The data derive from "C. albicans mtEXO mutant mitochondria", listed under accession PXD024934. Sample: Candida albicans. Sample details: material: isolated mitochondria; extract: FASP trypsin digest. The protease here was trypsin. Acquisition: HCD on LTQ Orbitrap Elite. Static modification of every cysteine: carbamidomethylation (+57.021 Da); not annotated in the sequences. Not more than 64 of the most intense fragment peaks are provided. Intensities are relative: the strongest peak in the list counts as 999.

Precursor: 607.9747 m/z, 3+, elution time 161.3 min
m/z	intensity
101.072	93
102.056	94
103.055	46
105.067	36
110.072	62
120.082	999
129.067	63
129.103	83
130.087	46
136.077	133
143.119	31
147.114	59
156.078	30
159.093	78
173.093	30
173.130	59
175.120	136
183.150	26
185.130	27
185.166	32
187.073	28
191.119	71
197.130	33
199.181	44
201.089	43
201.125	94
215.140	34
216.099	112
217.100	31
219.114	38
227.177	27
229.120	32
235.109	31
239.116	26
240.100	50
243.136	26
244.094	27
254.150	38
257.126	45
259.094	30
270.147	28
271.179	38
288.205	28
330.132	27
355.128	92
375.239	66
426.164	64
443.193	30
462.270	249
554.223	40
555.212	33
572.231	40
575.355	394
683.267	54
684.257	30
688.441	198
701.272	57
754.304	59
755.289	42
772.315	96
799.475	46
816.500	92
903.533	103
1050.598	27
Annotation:
m/z 175.120: y1 +R
m/z 288.205: y2 +L
m/z 375.239: y3 +S
m/z 462.270: y4 +S
m/z 575.355: y5 +L
m/z 688.441: y6 +I
m/z 816.500: y7 +Q
m/z 903.533: y8 +S
m/z 1050.598: y9 +F
m/z 257.126: b2 +QQ
m/z 443.193: b4 +DA
m/z 572.231: b5 +E
m/z 701.272: b6 +E
m/z 772.315: b7 +A
m/z 271.179: y2-NH3
m/z 799.475: y7-NH3
m/z 239.116: b2-H2O
m/z 240.100: b2-NH3
m/z 355.128: b3-NH3
m/z 426.164: b4-NH3
m/z 554.223: b5-H2O
m/z 555.212: b5-NH3
m/z 683.267: b6-H2O
m/z 684.257: b6-NH3
m/z 754.304: b7-H2O
m/z 755.289: b7-NH3
m/z 101.072: a1
m/z 173.093: int(AE-CO)
m/z 173.130: int(LS-CO)
m/z 187.073: int(DA)
m/z 191.119: int(AF-CO)
m/z 199.181: int(IL-CO)
m/z 201.089: int(AE)
m/z 201.125: int(LS)
m/z 216.099: int(SQ)
m/z 217.100: int(FS-H2O)
m/z 219.114: int(AF)
m/z 227.177: int(IL)
m/z 235.109: int(FS)
m/z 244.094: int(QD)
m/z 259.094: int(EE)
m/z 330.132: int(AEE)
m/z 102.056: E immonium
m/z 120.082: F immonium
Putative IDs: {"QQDAEEAFSQILSSLR": 0.99}
Formula: C77H124N22O29; Theoretical neutral mass: 1820.8905 Da; Precursor mass error: +6.5 ppm; Matched intensity: 81%; Bond coverage: 13 of 15; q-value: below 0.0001; Taxon: Candida albicans; Measured neutral mass: 1820.902 Da; Order taken from the database: D3-A4